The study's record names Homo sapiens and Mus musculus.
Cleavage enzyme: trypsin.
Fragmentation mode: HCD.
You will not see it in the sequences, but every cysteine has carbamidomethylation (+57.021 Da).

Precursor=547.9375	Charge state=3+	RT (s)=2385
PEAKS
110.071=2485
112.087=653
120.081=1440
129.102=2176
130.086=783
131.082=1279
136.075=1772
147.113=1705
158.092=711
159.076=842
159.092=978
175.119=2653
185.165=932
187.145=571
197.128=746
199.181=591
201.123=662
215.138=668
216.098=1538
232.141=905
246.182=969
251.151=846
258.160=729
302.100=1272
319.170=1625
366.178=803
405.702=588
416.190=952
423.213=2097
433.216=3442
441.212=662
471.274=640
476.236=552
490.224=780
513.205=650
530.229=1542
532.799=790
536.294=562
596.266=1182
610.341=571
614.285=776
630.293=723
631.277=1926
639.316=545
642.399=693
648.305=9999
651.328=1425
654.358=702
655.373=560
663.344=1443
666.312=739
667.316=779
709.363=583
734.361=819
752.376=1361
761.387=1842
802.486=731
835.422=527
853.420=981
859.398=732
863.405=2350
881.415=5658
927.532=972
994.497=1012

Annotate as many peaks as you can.
mz,ion
110.071,immonium H
112.087,immonium R-NH3
158.092,y1-NH3
159.092,immonium W
175.119,y1
187.145,int IT-CO
197.128,int IT-H2O
215.138,int IT
216.098,int TN
232.141,y2
251.151,int HL
258.160,a2
319.170,y3
366.178,int HLD
416.190,y4-NH3
423.213,b3
433.216,y4
441.212,b7^2
530.229,y5-NH3
536.294,b4
630.293,y6-H2O
631.277,y6-NH3
648.305,y6
651.328,b5
752.376,b6
761.387,y7
853.420,a7
863.405,b7-H2O
881.415,b7
994.497,b8

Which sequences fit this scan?
WVHLDTEITNNSGR
Reliability: almost certain, 99%